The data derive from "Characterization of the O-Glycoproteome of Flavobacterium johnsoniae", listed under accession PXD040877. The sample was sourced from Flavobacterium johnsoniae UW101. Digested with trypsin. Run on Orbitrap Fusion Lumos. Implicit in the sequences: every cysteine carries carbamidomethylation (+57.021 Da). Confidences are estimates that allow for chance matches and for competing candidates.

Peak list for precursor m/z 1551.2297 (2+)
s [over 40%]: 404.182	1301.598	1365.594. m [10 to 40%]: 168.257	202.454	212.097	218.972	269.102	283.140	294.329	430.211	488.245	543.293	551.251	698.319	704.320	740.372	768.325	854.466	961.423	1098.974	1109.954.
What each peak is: y6 = 768.325, y13 = 1365.594, b3 = 404.182, b4 = 551.251, b5 = 698.319, y4-CH4SO = 488.245, y6-CH4SO = 704.320, y9-CH4SO = 961.423, y13-CH4SO = 1301.598, PGQ internal = 283.140, PGQF internal = 430.211, PGQFI internal = 543.293
Proposed peptide: (ac)-VFDFFPAPGQFINTLPAATAADTDETM(ox)R
Reliability: low, 40%
Alternative assignments: none found
Precursor neutral mass: 3100.445 Da